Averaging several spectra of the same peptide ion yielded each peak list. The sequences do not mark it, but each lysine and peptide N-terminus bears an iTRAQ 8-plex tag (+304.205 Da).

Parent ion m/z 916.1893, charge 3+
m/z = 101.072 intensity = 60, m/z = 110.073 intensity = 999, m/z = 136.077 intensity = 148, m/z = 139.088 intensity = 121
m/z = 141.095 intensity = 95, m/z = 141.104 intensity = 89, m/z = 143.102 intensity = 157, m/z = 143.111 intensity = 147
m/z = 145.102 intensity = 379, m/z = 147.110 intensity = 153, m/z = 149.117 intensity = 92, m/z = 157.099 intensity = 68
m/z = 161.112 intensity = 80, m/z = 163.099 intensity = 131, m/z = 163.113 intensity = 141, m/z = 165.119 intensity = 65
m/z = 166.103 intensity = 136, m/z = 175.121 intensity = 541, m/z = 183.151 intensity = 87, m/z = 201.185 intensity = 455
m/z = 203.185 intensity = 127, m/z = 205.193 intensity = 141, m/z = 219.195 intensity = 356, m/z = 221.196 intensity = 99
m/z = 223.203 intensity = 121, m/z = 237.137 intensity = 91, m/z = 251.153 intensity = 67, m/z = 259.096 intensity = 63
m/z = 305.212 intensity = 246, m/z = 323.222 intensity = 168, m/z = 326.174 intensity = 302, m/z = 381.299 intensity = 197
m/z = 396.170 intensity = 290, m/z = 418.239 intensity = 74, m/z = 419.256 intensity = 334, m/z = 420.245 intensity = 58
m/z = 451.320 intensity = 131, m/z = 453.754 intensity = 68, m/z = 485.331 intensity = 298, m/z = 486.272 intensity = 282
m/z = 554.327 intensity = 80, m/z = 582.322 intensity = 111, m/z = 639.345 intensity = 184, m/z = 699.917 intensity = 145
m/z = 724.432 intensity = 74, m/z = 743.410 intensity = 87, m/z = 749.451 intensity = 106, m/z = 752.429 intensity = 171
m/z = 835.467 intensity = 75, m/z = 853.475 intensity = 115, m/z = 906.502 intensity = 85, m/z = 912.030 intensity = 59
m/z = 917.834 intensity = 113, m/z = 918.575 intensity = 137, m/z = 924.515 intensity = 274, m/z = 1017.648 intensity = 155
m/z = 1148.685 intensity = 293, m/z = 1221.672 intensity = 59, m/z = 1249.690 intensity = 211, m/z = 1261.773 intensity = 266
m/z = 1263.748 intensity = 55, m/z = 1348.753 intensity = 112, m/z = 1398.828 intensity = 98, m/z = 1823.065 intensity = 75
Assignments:
- 110.07: H immonium
- 175.12: y1
- 419.26: b1
- 326.17: internal PID
- 1148.69: y7
- 486.27: y4
- 924.52: b6
- 1261.77: y8
- 305.21: intact tag
- 1249.69: b9
- 639.35: b3
- 752.43: b4
- 1017.65: y6
- 136.08: Y immonium
- 699.92: y9(2+)
- 918.58: y5
- 853.48: b5
- 1348.75: b10
- 582.32: b2
- 749.45: y10(2+)
- 1398.83: y9
- 237.14: internal VH
- 743.41: b11(2+)
- 906.50: b6-18
- 554.33: a2
- 835.47: b5-18
- 1823.07: y13
- 724.43: a4
- 251.15: internal HL
- 1221.67: a9
- 912.03: y13(2+)
Suggested sequence: NYGITAPIDVHLMVKPVDR
How sure: 99%
Alternative assignments: none found
Calculated mass: 2745.5461 Da | Cleavages seen: 14 of 18 | From protein: Ribulose-phosphate 3-epimerase (rpe, P0AG07) | Location: 58-76 | Protein's organism: Escherichia coli | Residues the ladder does not order: P7-D9, P16-D18

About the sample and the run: Origin (species): Escherichia coli. The fragments were produced by HCD.